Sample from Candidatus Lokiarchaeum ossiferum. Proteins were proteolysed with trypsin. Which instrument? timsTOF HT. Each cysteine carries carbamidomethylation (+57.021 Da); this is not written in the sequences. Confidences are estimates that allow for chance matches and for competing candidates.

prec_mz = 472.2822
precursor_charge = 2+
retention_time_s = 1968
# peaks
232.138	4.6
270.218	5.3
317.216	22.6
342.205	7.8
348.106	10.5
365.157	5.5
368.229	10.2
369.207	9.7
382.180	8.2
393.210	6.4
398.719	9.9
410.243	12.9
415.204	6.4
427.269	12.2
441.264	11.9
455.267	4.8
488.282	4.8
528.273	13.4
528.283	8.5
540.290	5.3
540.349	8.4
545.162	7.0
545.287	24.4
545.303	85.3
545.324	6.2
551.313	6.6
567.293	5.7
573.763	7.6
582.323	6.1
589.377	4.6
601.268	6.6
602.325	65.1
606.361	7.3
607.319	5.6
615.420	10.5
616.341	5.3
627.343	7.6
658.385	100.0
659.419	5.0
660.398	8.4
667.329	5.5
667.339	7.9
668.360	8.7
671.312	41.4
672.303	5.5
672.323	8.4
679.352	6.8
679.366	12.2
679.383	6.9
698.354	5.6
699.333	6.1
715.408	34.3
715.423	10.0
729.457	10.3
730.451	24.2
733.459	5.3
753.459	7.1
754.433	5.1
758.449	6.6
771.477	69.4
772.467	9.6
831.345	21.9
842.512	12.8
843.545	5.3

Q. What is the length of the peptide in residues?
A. 10 residues in total.

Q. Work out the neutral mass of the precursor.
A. Computed: 942.550 Da. Method: (m/z − 1.00728) × 2.

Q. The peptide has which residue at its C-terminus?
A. Lysine, K.

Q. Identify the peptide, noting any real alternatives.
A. TALIGGNLGK - very high, 99%

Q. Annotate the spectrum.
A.
m/z 317.22: y(3)
m/z 488.28: y(5)
m/z 528.27: y(6)-NH3
m/z 545.30: y(6)
m/z 627.34: b(7)
m/z 658.39: y(7)
m/z 754.43: y(8)-NH3
m/z 771.48: y(8)
m/z 842.51: y(9)

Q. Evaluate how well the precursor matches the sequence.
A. Error 0.0 ppm vs. calculated m/z 472.2822.

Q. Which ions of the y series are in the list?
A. y3, y5, y6, y7, y8 and y9.

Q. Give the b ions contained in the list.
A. b7.

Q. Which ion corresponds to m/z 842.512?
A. The signal at m/z 842.512 corresponds to y(9), namely the last 9 residues (ALIGGNLGK), charge 1+.